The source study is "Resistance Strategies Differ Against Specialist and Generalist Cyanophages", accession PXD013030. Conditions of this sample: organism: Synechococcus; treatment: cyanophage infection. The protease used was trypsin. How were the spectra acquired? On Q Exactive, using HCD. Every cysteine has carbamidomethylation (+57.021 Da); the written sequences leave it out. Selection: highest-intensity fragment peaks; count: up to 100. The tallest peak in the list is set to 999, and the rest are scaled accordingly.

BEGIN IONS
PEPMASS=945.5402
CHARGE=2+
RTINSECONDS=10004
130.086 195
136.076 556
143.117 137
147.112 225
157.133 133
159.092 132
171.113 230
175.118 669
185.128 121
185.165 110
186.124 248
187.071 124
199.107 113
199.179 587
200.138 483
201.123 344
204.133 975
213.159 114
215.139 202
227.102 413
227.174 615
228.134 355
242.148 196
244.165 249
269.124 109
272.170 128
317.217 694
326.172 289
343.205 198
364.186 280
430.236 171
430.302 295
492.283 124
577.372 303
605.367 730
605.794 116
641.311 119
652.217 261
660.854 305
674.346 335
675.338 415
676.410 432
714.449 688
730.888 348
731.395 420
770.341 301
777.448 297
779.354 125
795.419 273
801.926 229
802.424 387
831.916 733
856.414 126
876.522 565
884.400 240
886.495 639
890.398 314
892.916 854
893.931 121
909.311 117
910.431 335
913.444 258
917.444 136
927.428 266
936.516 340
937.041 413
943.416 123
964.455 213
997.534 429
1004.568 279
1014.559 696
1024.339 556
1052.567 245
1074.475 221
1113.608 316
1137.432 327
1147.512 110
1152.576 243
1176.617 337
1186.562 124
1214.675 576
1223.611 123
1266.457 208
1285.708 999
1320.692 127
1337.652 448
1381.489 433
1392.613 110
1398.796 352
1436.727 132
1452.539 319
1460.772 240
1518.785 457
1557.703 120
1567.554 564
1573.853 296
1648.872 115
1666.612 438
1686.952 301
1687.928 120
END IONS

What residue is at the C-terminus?
K = lysine.

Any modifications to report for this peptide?
Yes. Reportable: deamidation on N11.

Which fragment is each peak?
147.112 y1+ +K | 204.133 y2+ +G | 317.217 y3+ +I | 430.302 y4+ +L | 714.449 y7+ +GNL | 886.495 y9+ +GN[Deamidated] | 1014.559 y10+ +Q | 1113.608 y11+ +V | 1214.675 y12+ +T | 1285.708 y13+ +A | 1398.796 y14+ +I | 1648.872 y16+ +SY | 492.283 b4+ | 605.367 b5+ +I | 676.410 b6+ +A | 777.448 b7+ +T | 876.522 b8+ +V | 1004.568 b9+ +Q | 1176.617 b11+ +GN[Deamidated] | 674.346 b13++ +GN | 1460.772 b14+ +L | 730.888 b14++ | 1573.853 b15+ +L | 1686.952 b16+ +I | 130.086 y1-NH3+ | 186.124 y2-H2O+ | 997.534 y10-NH3+ | 577.372 a5+ | 936.516 precursor-H2O++ | 364.186 int LSY | 136.076 imm. Y | 731.395 b14++ isotope

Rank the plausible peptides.
KLSYIATVQGN[Deamidated]GNLLIGK - firm